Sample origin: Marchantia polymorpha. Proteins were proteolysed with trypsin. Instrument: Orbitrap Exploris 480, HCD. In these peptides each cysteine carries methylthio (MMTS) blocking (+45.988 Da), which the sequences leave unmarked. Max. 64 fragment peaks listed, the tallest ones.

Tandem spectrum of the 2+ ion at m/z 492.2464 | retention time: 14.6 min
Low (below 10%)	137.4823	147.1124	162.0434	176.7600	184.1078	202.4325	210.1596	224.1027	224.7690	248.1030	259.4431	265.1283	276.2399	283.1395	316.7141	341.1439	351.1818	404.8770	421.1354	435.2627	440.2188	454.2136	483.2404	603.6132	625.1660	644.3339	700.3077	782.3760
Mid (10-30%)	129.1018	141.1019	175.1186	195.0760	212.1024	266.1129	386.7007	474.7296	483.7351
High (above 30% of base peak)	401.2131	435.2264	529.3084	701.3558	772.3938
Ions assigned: y8++ 435.2264; y6 701.3558; y7 772.3938; y3 401.2131; y4 529.3084; b3-NH3 266.1129; y1 175.1186; b2 212.1024; y7++ 386.7007; b2-NH3 195.0760; precursor-NH3++ 483.7351; a2 184.1078; b3 283.1395; b3-H2O 265.1283; y5 644.3339; internal PAGD 341.1439; y6++ 351.1818; precursor-H2O++ 483.2404
Candidates:
1) NPAGDKPER | 99%
Elemental formula: C40H66N14O15 | Theoretical neutral mass: 982.4832 Da | Error: -5.0 ppm | Matched intensity: 77% | Bonds covered: 7 of 8 | From protein: RRM domain-containing protein (Mp_3g24820, A0AAF6B4H0) | Protein's organism: Marchantia polymorpha | Cleavage: one end was not made by the enzyme | Order taken from the database: P7-E8